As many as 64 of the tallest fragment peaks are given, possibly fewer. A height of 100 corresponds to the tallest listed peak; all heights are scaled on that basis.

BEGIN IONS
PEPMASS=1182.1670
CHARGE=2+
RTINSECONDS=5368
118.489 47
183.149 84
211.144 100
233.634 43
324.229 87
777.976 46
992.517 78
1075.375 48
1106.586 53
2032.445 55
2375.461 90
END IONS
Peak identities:
y10	992.517
b2	211.144
b3	324.229
a2	183.149
Suggested sequence: LPILGICLGHQLIALAYGGEVGR
P(correct): 60%
Not ruled out: other - 40%
Observed mass: 2362.319 Da

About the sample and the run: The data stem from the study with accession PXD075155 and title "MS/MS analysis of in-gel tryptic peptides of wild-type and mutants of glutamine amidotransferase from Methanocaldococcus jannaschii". Sample species: Methanocaldococcus jannaschii. The sample: material: purified recombinant glutamine amidotransferase, in-gel tryptic peptides; genotype: D110N substitution. Proteins were subjected to digestion with trypsin. Which instrument? Q Exactive HF.